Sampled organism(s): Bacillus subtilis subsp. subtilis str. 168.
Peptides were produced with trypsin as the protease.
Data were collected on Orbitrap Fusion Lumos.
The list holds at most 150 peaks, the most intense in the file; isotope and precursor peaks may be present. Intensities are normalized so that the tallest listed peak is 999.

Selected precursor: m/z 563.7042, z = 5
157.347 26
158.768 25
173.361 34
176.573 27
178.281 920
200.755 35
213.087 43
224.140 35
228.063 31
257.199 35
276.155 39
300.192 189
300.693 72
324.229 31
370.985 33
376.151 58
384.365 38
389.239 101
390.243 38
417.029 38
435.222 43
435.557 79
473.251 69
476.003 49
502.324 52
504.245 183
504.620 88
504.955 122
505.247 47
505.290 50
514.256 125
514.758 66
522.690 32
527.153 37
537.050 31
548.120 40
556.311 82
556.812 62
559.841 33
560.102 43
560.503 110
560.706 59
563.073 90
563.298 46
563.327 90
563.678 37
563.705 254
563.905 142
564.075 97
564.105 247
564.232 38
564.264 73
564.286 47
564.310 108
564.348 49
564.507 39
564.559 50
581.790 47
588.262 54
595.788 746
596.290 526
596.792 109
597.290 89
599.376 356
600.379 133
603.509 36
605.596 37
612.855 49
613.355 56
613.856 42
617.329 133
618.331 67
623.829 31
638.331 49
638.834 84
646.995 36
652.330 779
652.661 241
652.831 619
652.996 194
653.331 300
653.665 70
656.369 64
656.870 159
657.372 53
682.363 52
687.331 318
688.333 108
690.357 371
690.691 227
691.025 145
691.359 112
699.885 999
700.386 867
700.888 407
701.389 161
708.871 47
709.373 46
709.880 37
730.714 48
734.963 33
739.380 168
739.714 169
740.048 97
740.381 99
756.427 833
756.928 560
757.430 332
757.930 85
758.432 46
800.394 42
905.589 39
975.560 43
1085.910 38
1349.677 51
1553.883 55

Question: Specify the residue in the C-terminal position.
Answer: Lysine, written K.

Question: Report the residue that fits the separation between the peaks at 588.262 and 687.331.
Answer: A residue mass of 99.068, that of valine (V), matches the observed gap of 99.069.

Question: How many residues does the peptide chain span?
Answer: Length: 24 residues.

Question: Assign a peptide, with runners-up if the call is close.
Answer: KNETDVKPDYIISSLHDLFPILEK
Conf.: very strong
Alternative assignments: none close

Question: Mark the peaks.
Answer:
y12^2: 699.885
y12^2 isotope: 700.386
y13^2: 756.427
b11^2: 652.330
b10^2: 595.788
b11^2 isotope: 652.831
y13^2 isotope: 756.928
b10^2 isotope: 596.290
y12^2 2nd isotope: 700.888
b18^3: 690.357
y5: 599.376
y13^2 2nd isotope: 757.430
b6: 687.331
b11^2 2nd isotope: 653.331
p^5: 563.705
p^5 2nd isotope: 564.105
b18^3 isotope: 690.691
y5^2: 300.192
internal KPDY: 504.245
b19^3 isotope: 739.714
b19^3: 739.380
y12^2 3rd isotope: 701.389
b18^3 2nd isotope: 691.025
p^5 isotope: 563.905
y5 isotope: 600.379
b9^2: 514.256
y13^3 isotope: 504.955
b18^3 3rd isotope: 691.359
b10^2 2nd isotope: 596.792
b6 isotope: 688.333
y3: 389.239
b19^3 3rd isotope: 740.381
b19^3 2nd isotope: 740.048
b10^2 3rd isotope: 597.290
y13^3: 504.620
y13^2 3rd isotope: 757.930
y9^2: 556.311
y5^2 isotope: 300.693
b9^2 isotope: 514.758
y11^2: 656.369
y9^2 isotope: 556.812
internal PDY: 376.151
y10^2 isotope: 613.355
b5: 588.262
y4: 502.324
y13^3 2nd isotope: 505.290
y10^2: 612.855
b12^2: 708.871
internal KPDY isotope: 505.247
b12^2 isotope: 709.373
internal PD: 213.087
p-H2O^5: 560.102
b11^3: 435.222
y10^2 2nd isotope: 613.856
y2: 276.155
y3 isotope: 390.243
b12^2 2nd isotope: 709.880
internal PIL: 324.229

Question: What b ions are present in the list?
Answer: b5, b6, b9, b10, b11, b12, b18 and b19.

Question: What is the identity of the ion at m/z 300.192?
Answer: You are looking at y5^2 at m/z 300.192, which corresponds to the last 5 residues (PILEK), charge 2+.